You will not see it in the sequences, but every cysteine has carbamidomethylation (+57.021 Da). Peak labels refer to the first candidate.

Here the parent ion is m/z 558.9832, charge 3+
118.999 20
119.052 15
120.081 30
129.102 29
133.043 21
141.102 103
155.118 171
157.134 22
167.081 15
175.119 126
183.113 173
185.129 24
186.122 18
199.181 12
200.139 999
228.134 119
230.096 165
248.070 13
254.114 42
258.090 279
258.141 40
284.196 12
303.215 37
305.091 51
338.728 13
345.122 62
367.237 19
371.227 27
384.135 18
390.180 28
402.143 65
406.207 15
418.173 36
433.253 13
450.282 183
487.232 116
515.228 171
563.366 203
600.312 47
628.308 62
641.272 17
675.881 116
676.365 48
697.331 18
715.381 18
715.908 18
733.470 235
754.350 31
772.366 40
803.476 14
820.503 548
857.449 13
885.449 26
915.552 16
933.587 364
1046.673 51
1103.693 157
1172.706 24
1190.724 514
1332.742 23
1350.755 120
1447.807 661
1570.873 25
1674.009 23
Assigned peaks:
mz,ion
175.119,y1 +R
303.215,y2 +K
450.282,y3 +F
563.366,y4 +I
338.728,y5(2+) +L
733.470,y6 +G
367.237,y6(2+)
820.503,y7 +S
933.587,y8 +L
1046.673,y9 +L
1103.693,y10 +G
1190.724,y11 +S
1350.755,y12 +C
675.881,y12(2+)
1447.807,y13 +P
228.134,b2 +NI
433.253,y3-NH3
803.476,y7-NH3
1172.706,y11-H2O
1332.742,y12-H2O
200.139,a2
230.096,int PC-CO
248.070,int CS
258.090,int PC
284.196,int GLL
305.091,int CSG
345.122,int PCS
371.227,int SGLL
402.143,int PCSG
418.173,int CSGL
515.228,int PCSGL
628.308,int PCSGLL
120.081,F immonium
133.043,C(cam) immonium
Candidate peptides:
1. NIPCSGLLSGLIFKR (prob. 99%)
Modifications: only the fixed ones | Molecular formula: C75H127N21O20S | Explained intensity: 82% | Backbone bonds with an ion: 13 of 14 | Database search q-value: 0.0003 | Source protein: Long-chain-fatty-acid--CoA ligase 4 (FAA4, P47912) | Location: 400-414

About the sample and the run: Species listed for the study: Chlamydomonas reinhardtii and Saccharomyces cerevisiae. Sample details: material: cell lysate; medium: full medium with 2% glucose; extract: GFP-Trap co-immunoprecipitation, on-bead tryptic digest. Proteolysis: trypsin. Analysis was carried out on Q Exactive HF. The peak lists were processed by MaxQuant, which moves fragments of known charge to their 1+ m/z.